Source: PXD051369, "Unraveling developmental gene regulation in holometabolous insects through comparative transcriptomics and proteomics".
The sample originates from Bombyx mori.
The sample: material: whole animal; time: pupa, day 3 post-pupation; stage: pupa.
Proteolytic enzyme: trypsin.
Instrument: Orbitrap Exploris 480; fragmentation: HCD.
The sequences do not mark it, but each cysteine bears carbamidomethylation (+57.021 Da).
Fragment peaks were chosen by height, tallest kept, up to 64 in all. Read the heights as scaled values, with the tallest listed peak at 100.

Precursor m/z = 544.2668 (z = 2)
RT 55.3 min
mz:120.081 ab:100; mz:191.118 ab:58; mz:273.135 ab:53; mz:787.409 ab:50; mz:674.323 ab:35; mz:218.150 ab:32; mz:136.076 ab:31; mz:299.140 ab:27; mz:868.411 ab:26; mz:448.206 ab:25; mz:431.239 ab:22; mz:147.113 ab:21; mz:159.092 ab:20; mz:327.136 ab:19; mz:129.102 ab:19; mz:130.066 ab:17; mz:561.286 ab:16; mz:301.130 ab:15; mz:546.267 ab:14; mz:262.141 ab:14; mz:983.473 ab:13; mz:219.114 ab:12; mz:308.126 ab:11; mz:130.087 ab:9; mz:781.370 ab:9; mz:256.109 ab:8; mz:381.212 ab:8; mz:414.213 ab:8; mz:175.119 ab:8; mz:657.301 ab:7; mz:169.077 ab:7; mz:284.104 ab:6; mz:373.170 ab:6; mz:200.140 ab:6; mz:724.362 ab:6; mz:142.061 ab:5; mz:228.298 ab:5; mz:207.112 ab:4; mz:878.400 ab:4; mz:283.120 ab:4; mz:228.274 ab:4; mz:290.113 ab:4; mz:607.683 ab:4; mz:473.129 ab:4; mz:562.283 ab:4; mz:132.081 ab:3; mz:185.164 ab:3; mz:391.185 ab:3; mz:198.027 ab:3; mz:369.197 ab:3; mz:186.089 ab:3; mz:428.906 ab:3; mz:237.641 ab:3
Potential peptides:
- NWLQDANAR: 99%
Formula: C46H70N16O15; Precursor mass error: -1.5 ppm; Explained intensity: 30%; Order not fixed by the main ion series: N1-W2, A6-A8
Peaks accounted for:
- 175.119: y1 +R
- 431.239: y4 +ANA
- 546.267: y5 +D
- 674.323: y6 +Q
- 787.409: y7 +L
- 301.130: b2 +NW
- 414.213: b3 +L
- 657.301: b5 +QD
- 283.120: b2-H2O
- 284.104: b2-NH3
- 273.135: a2
- 159.092: imm(W)
Looks chimeric with: AFSGYLGEDK, 2+, precursor 543.76. Ions: y1 147.113, b2 219.114, y2 262.141, y3 391.185, y4 448.206, y5 561.286, y7 781.370, y8 868.411